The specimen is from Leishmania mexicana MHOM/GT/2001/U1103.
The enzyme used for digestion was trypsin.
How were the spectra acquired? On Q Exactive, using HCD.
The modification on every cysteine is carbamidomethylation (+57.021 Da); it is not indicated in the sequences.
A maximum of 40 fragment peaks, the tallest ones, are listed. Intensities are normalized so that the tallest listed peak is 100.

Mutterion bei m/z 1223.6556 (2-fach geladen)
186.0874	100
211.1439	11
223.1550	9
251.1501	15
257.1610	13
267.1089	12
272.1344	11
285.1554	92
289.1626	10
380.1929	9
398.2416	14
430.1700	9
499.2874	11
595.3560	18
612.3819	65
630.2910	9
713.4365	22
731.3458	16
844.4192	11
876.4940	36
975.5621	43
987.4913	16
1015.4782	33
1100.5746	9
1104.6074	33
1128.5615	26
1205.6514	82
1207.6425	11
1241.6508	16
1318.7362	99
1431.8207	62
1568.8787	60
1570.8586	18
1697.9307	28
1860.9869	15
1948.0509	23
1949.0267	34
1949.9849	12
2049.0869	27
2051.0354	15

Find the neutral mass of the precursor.
2445.297 Da = 2 × (m/z − 1.00728).

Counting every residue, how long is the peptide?
21 residues in total.

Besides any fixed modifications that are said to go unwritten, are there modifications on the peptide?
No modifications to list.

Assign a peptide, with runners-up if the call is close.
ANVLTSYEHLLTEVYTPLLNR (confidence 99%)

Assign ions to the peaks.
b2: 186.0874
internal PL: 211.1439
internal HL-CO: 223.1550
internal HL: 251.1501
a3: 257.1610
internal EH: 267.1089
y2-NH3: 272.1344
b3: 285.1554
y2: 289.1626
internal EHL: 380.1929
b4: 398.2416
internal YEH: 430.1700
b5: 499.2874
y5-NH3: 595.3560
y5: 612.3819
y6: 713.4365
y7: 876.4940
y8: 975.5621
a9: 987.4913
b9: 1015.4782
a10: 1100.5746
y9: 1104.6074
b10: 1128.5615
y10: 1205.6514
b11: 1241.6508
y11: 1318.7362
y12: 1431.8207
y13: 1568.8787
y14: 1697.9307
y15: 1860.9869

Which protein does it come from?
Dynein heavy chain, cytoplasmic (LMXM_25_0980, E9AXH6), residues 178 to 198.